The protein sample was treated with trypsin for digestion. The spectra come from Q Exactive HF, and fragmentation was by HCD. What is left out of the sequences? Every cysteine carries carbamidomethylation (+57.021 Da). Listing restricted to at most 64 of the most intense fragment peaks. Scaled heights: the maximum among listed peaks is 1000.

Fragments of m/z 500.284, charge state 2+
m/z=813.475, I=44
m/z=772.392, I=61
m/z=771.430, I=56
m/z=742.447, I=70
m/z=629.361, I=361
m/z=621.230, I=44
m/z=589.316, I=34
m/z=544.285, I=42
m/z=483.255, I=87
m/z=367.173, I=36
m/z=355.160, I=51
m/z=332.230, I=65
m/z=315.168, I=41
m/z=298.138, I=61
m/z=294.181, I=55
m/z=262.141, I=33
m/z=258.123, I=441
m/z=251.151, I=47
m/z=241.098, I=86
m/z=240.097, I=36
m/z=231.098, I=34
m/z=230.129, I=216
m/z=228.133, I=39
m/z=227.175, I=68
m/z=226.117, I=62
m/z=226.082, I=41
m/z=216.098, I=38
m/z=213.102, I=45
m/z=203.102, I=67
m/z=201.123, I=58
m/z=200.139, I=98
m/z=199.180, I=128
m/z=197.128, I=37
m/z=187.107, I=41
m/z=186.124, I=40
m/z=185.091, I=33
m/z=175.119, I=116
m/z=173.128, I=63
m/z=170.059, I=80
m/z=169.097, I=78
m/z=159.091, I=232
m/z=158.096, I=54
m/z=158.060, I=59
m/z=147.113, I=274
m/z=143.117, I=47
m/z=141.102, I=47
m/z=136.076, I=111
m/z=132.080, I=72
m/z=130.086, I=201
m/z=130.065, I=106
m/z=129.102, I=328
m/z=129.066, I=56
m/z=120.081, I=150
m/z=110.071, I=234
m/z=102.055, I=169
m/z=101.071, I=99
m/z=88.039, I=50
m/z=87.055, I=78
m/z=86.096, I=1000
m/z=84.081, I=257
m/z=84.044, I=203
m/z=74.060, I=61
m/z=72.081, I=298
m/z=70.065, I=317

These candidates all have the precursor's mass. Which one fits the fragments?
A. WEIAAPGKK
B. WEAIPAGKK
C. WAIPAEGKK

C (WAIPAEGKK).

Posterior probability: 99%
Ions assigned: 147.113 is y1 +K | 332.230 is y3 +GK | 629.361 is y6 +PAE | 742.447 is y7 +I | 813.475 is y8 +A | 258.123 is b2 +WA | 129.102 is y1-H2O | 130.086 is y1-NH3 | 230.129 is a2 | 141.102 is internal-PA-CO | 169.097 is internal-PA | 186.124 is internal-GK | 298.138 is internal-PAE | 315.168 is internal-EGK | 355.160 is internal-PAEG | 483.255 is internal-PAEGK | 70.065 is Imm-P | 84.044 is Imm-E-H2O | 84.081 is Imm-K-NH3 | 86.096 is Imm-L/I | 102.055 is Imm-E | 159.091 is Imm-W